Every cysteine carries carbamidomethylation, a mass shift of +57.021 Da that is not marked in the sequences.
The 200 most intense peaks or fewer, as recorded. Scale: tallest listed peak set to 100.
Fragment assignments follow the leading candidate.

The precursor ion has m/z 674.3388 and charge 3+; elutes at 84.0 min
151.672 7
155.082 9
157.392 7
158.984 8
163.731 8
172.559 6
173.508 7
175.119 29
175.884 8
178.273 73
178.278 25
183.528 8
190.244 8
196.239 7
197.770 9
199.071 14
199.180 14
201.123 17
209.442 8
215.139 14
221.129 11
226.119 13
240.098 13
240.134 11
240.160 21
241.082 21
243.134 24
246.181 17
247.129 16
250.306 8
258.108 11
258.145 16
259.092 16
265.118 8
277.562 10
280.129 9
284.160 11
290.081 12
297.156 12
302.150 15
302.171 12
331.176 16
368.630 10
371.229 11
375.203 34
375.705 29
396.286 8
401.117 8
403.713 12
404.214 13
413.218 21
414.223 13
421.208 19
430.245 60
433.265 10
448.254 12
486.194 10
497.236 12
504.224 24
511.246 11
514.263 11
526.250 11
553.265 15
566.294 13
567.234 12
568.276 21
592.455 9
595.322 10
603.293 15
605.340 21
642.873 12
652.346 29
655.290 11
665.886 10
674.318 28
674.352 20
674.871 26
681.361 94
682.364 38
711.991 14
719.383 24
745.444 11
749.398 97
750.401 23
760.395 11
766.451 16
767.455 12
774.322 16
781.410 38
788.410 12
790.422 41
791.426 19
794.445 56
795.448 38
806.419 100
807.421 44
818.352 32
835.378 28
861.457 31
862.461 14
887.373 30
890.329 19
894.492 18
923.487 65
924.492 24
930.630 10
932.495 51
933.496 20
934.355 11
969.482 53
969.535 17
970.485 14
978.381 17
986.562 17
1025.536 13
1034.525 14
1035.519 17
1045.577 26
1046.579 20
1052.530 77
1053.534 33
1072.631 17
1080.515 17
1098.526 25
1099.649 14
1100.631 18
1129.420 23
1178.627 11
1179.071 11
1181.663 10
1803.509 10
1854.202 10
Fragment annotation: 246.181 -> y2 +VK, 448.254 -> y3 +W[+15.9949], 595.322 -> y4 +F, 652.346 -> y5 +G, 749.398 -> y6 +P, 375.203 -> y6^2, 806.419 -> y7 +G, 403.713 -> y7^2, 969.482 -> y8 +Y, 1098.526 -> y9 +E, 258.145 -> b2 +KE, 421.208 -> b3 +Y, 568.276 -> b4 +F, 681.361 -> b5 +L, 794.445 -> b6 +L, 923.487 -> b7 +E, 1052.530 -> b8 +E, 430.245 -> y3-H2O, 1080.515 -> y9-H2O, 240.134 -> b2-H2O, 1034.525 -> b8-H2O, 766.451 -> a6, 302.150 -> int PGF, 504.224 -> int PGFW[+15.9949], 553.265 -> int EYFL, 603.293 -> int PGFW[+15.9949]V, 375.705 -> y6^2 iso1, 682.364 -> b5 iso1, 750.401 -> y6 iso1, 767.455 -> a6 iso1, 795.448 -> b6 iso1, 807.421 -> y7 iso1, 924.492 -> b7 iso1, 970.485 -> y8 iso1, 1035.519 -> b8-H2O iso1, 1053.534 -> b8 iso1
Possible sequences: {"KEYFLLEEYGPGFW[+15.9949]VK": "90%"}
PTMs: oxidation on W14
Formula: C100H137N19O26
Source protein: DNA replication regulator SLD3 (SLD3, P53135)
Residues: 57-72
Neutral mass: 2019.995 Da
Stretches of unproven order: K1-E2, V15-K16

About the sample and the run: Species: Saccharomyces cerevisiae. BS3-crosslinked complex, glycerol gradient purified, acetone precipitated, reduced, alkylated, LysC/trypsin digested, C18 StageTip desalted, Superdex 30 SEC fractionated; nanoLC-MS/MS on Orbitrap Fusion Lumos. Experimental condition: run type: fraction series; material: purified MCM2-7 double hexamer-Sld3/Sld7 protein complex; treatment: BS3 crosslinking; dose: 5 mM BS3; extract: tryptic peptides, size exclusion enriched crosslinked peptides; fraction: SEC fraction 10. Proteins were subjected to digestion with trypsin. Acquisition was done on Orbitrap Fusion Lumos.